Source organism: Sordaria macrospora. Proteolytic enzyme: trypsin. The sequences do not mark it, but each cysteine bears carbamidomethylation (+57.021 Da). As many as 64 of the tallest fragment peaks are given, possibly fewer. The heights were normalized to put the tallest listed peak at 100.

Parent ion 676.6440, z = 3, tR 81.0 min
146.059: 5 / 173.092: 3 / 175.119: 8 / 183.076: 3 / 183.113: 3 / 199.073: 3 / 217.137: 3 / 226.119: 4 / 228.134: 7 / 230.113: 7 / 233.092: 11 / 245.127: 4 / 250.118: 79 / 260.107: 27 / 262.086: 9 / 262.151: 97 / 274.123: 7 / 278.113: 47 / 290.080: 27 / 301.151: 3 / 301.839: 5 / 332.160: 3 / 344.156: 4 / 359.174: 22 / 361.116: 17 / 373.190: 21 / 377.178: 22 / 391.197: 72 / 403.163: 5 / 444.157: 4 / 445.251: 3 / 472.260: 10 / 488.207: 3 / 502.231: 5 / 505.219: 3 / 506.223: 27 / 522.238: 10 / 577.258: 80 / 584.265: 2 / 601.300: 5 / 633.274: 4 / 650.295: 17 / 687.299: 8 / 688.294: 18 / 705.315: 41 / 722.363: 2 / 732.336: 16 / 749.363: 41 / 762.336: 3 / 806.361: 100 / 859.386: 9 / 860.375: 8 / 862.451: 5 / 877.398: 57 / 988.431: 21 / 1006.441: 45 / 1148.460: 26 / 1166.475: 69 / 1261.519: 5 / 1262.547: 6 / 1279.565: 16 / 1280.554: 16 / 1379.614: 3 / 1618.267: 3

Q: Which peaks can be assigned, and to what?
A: y1 = 175.12; y2 = 262.15; y3 = 377.18; y4 = 506.22; y5 = 577.26; y6 = 705.32; y7 = 806.36; y8 = 877.40; y9 = 1006.44; y10 = 1166.48; y11 = 1279.57; b2 = 278.11; b3 = 391.20; b4 = 522.24; b5 = 650.30; b6 = 749.36; b7 = 862.45; y2-NH3 = 245.13; y4-H2O = 488.21; y6-H2O = 687.30; y6-NH3 = 688.29; y6-H2O++ = 344.16; y8-H2O = 859.39; y8-NH3 = 860.38; y9-H2O = 988.43; y10-H2O = 1148.46; b2-H2O = 260.11; b3-H2O = 373.19; b5-NH3 = 633.27; b6-NH3 = 732.34; a2 = 250.12; AT internal = 173.09; QV internal = 228.13; TQ internal = 230.11; CE-CO internal = 262.09; IC internal = 274.12; CE internal = 290.08; ATQ internal = 301.15; MQV internal = 359.17; CEA internal = 361.12; ICE internal = 403.16; IMQV internal = 472.26; VICE internal = 502.23

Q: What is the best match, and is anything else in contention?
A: NYIMQVICEATQAEDSR, secure

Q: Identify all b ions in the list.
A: b2, b3, b4, b5, b6 and b7.